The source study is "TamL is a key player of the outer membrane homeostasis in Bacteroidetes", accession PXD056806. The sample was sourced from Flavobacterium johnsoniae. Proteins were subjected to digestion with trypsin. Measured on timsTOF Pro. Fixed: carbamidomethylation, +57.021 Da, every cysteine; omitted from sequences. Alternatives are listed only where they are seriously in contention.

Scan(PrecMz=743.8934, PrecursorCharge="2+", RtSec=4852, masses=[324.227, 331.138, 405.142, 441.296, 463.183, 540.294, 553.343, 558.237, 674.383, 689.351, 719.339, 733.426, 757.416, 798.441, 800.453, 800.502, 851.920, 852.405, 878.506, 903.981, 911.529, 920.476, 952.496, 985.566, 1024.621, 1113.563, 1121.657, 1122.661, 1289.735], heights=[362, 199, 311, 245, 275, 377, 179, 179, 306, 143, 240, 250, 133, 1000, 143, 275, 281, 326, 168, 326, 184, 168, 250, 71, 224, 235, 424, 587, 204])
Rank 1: SDYPLIYVFEIK
Estimated confidence: very likely, 90%
PTMs: none
Molecular formula: C73H107N13O20
Error: -2.2 ppm
Intensity explained: 47%
Backbone bonds with an ion: 5 of 11
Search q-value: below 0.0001
Residues whose order the peaks leave open: S1-Y3, V8-K12
Peak identities: 798.44 [y6]; 1122.66 [y9 isotope]; 1121.66 [y9]; 324.23 [PLI internal]; 852.41 [b7]; 463.18 [b4]; 733.43 [PLIYVF internal]; 1024.62 [y8]; 911.53 [y7]; 689.35 [b6]